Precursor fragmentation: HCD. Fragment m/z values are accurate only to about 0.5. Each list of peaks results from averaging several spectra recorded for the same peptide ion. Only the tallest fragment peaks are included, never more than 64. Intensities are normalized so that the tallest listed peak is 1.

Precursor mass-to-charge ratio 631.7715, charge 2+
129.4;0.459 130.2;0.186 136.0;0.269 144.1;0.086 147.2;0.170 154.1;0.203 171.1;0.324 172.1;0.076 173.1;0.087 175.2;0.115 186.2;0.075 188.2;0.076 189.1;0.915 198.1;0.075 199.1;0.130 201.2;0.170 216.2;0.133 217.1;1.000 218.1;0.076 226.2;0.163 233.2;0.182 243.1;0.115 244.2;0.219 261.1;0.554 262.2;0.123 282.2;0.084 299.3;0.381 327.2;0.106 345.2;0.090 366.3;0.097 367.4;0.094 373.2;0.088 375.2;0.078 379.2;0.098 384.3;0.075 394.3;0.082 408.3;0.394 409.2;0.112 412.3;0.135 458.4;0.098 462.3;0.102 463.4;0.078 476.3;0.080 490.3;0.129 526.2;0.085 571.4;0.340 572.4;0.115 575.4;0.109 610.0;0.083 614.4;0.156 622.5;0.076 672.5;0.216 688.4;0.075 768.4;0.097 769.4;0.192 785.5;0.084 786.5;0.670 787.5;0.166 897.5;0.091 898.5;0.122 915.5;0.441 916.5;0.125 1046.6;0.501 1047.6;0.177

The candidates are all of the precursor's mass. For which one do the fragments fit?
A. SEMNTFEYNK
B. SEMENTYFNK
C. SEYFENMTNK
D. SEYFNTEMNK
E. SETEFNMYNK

Best fit: B

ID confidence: secure
Peak identities: y1 (147.2); a2 (189.1); b2-H2O (199.1); b2 (217.1); y2-H2O (243.1); y2-NH3 (244.2); y2 (261.1); y3 (408.3); y3 isotope (409.2); y7^2+ (458.4); y4 (571.4); y4 isotope (572.4); y5 (672.5); y6-H2O (768.4); y6-NH3 (769.4); y6 (786.5); y6 isotope (787.5); y7-H2O (897.5); y7 (915.5); y7 isotope (916.5); y8 (1046.6); y8 isotope (1047.6)